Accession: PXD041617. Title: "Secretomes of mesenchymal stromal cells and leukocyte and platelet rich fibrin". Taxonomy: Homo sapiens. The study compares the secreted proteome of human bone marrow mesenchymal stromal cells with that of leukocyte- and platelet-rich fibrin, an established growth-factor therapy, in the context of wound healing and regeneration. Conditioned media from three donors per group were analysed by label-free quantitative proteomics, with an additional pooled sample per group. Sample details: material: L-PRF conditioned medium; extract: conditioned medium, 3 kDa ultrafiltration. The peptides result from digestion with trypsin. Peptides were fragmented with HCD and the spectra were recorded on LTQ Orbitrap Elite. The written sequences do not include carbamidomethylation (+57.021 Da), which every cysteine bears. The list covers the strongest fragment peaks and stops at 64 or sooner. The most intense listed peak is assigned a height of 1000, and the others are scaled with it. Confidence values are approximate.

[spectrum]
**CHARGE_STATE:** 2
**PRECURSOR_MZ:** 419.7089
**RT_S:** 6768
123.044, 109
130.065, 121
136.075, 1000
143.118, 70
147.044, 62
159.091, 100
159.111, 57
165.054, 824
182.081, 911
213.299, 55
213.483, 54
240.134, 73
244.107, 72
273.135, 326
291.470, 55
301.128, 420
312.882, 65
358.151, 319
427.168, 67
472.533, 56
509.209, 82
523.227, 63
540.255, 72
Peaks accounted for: {"y1": 182.081, "b2": 301.128, "b3": 358.151, "b5-H2O": 540.255, "a2": 273.135, "internal WG": 244.107, "imm. Y": 136.075, "imm. W": 159.091}
Leading candidate: NWGLSVY (highly likely, 85%); or other (less likely, 15%)
Calculated mass: 837.4021 Da
Matched intensity: 64%
Observed mass: 837.403 Da
Peptide ends: one end was not made by the enzyme